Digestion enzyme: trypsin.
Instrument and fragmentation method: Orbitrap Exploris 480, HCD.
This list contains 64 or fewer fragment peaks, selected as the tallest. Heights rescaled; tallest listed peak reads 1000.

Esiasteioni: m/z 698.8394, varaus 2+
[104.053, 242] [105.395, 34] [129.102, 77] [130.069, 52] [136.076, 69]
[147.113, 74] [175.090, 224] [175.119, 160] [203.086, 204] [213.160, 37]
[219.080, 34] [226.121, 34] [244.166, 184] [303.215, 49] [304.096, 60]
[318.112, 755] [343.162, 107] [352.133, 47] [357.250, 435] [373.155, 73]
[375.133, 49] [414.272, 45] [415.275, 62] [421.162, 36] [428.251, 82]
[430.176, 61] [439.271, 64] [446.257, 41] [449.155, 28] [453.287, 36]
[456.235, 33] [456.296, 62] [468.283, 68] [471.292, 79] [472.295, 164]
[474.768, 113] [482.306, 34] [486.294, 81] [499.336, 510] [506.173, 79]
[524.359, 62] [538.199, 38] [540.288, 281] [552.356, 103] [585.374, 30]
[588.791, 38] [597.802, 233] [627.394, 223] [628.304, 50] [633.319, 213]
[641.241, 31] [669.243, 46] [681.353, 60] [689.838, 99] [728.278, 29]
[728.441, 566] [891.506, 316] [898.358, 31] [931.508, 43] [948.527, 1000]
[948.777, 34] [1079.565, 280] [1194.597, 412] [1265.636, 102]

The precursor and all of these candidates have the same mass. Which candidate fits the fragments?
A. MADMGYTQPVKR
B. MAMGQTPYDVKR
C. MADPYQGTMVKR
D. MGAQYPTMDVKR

Candidate A, MADMGYTQPVKR.

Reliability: 0.99
Peak labels: 175.119 = y1, 303.215 = y2, 499.336 = y4, 627.394 = y5, 728.441 = y6, 891.506 = y7, 446.257 = y7(2+), 948.527 = y8, 474.768 = y8(2+), 1079.565 = y9, 540.288 = y9(2+), 1194.597 = y10, 597.802 = y10(2+), 1265.636 = y11, 633.319 = y11(2+), 203.086 = b2, 318.112 = b3, 449.155 = b4, 506.173 = b5, 669.243 = b6, 482.306 = y4-NH3, 931.508 = y8-NH3, 588.791 = y10-H2O(2+), 175.090 = a2, 641.241 = a6, 689.838 = precursor-H2O(2+), 226.121 = internal QP, 304.096 = internal DMG, 352.133 = internal MGY, 375.133 = internal ADMG, 104.053 = immonium M, 136.076 = immonium Y